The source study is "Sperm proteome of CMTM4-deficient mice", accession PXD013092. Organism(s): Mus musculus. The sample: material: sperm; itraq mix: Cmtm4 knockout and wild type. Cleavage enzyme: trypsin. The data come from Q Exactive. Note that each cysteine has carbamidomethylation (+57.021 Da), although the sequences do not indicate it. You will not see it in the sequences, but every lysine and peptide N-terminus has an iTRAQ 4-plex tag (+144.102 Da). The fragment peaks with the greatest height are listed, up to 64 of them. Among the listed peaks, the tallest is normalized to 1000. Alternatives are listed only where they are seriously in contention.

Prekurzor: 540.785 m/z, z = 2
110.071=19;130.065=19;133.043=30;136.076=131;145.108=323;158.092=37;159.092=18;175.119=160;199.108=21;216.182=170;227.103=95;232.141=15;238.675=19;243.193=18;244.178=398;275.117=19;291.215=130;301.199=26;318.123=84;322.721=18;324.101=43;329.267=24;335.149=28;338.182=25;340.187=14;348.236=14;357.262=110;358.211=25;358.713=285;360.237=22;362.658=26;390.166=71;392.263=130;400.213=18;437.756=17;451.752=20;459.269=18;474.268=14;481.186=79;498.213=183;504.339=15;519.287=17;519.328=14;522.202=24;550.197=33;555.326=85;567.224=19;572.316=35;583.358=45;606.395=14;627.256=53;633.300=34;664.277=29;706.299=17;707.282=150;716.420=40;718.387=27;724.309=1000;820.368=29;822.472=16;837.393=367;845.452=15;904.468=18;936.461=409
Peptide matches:
1. VIPEYCR (near certain, 99%)
Modified residues: only the fixed ones | Chemical formula: C45[13C]3H77N12[15N]O13S | Theoretical neutral mass: 1079.5556 Da | Intensity explained: 69% | Bond coverage: 6 of 6 | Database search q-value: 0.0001 | Taxon: Mus musculus | Observed mass: 1079.555 Da | Order taken from the database: none
Explained peaks: 175.119 -> y1 | 335.149 -> y2 | 498.213 -> y3 | 627.256 -> y4 | 724.309 -> y5 | 362.658 -> y5^2 | 837.393 -> y6 | 244.178 -> b1 | 357.262 -> b2 | 583.358 -> b4 | 158.092 -> y1-NH3 | 318.123 -> y2-NH3 | 481.186 -> y3-NH3 | 706.299 -> y5-H2O | 707.282 -> y5-NH3 | 820.368 -> y6-NH3 | 216.182 -> a1 | 329.267 -> a2 | 199.108 -> int PE-CO | 227.103 -> int PE | 324.101 -> int YC | 340.187 -> int IPE | 390.166 -> int PEY | 550.197 -> int PEYC | 133.043 -> immonium C(cam) | 136.076 -> immonium Y | 145.108 -> intact tag